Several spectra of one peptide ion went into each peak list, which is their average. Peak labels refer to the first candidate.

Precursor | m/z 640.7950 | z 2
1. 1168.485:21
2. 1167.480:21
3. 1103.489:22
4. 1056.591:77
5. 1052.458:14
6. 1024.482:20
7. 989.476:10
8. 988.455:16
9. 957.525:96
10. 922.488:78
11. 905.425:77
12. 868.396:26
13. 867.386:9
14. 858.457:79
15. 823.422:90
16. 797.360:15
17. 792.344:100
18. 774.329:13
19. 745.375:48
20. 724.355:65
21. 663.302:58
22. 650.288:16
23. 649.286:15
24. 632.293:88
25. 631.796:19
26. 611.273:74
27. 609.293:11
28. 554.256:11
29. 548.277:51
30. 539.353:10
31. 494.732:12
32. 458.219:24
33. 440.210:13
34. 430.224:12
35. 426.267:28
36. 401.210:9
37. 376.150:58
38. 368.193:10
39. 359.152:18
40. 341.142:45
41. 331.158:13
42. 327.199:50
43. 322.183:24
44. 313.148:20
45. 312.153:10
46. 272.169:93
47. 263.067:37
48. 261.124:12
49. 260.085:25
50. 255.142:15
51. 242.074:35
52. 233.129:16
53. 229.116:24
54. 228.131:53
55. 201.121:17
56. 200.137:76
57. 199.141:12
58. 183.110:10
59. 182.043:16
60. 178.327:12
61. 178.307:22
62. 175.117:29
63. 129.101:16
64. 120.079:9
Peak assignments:
- y1+, 175.12
- y2+, 272.17
- y3+, 401.21
- y4+, 548.28
- y5+, 663.30
- y6+, 792.34
- y7+, 905.43
- y8+, 1052.46
- y9+, 1167.48
- b2+, 229.12
- b3+, 376.15
- y2-NH3+, 255.14
- y6-H2O+, 774.33
- y8-CH4SO+, 988.46
- y9-CH4SO+, 1103.49
- b3-CH4SO+, 312.15
- a2+, 201.12
- imm(F), 120.08
- y9+ 13C, 1168.49
Ranking:
1. IDM(+15.99)LEDFEPR	99%
Elemental formula: C55H85N13O20S | Explained intensity: 31% | Cleavages seen: 9 of 9 | Protein: GTPase HflX (hflX, P25519) | Location: 319-328 | Taxon: Escherichia coli | Stretches of unproven order: none

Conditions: Material from Escherichia coli was analysed. Fragmentation = HCD.